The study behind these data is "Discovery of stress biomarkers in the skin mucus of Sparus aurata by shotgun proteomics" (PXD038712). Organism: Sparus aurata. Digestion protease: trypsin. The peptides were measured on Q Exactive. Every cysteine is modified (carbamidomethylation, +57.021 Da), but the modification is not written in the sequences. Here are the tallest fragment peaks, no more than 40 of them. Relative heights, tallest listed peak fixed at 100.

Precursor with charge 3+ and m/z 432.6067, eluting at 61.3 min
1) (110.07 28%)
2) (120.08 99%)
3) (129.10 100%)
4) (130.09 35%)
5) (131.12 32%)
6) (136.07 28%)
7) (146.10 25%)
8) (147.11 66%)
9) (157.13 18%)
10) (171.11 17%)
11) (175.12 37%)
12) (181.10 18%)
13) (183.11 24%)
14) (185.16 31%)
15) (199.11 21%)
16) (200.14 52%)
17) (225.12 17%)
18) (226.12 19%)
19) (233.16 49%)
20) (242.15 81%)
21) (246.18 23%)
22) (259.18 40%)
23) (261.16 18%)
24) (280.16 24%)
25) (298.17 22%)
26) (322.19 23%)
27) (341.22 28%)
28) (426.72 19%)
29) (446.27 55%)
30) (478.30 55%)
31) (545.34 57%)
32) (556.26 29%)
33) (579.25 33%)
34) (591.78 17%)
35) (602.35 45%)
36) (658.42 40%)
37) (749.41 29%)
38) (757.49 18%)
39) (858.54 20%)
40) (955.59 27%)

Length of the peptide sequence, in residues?
Residues: 12.

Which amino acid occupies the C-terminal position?
K (lysine).

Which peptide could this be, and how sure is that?
IQVPTVLVGNKK
Estimated confidence: 99%

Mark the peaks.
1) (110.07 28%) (?)
2) (120.08 99%) (?)
3) (129.10 100%) (y1-H2O)
4) (130.09 35%) (y1-NH3)
5) (131.12 32%) (?)
6) (136.07 28%) (?)
7) (146.10 25%) (?)
8) (147.11 66%) (y1)
9) (157.13 18%) (?)
10) (171.11 17%) (?)
11) (175.12 37%) (?)
12) (181.10 18%) (?)
13) (183.11 24%) (?)
14) (185.16 31%) (?)
15) (199.11 21%) (?)
16) (200.14 52%) (?)
17) (225.12 17%) (b2-NH3)
18) (226.12 19%) (?)
19) (233.16 49%) (?)
20) (242.15 81%) (b2)
21) (246.18 23%) (?)
22) (259.18 40%) (?)
23) (261.16 18%) (?)
24) (280.16 24%) (int(VPT-H2O))
25) (298.17 22%) (int(VPT))
26) (322.19 23%) (?)
27) (341.22 28%) (b3)
28) (426.72 19%) (?)
29) (446.27 55%) (y4)
30) (478.30 55%) (y9^2)
31) (545.34 57%) (y5)
32) (556.26 29%) (?)
33) (579.25 33%) (?)
34) (591.78 17%) (?)
35) (602.35 45%) (?)
36) (658.42 40%) (y6)
37) (749.41 29%) (?)
38) (757.49 18%) (y7)
39) (858.54 20%) (y8)
40) (955.59 27%) (y9)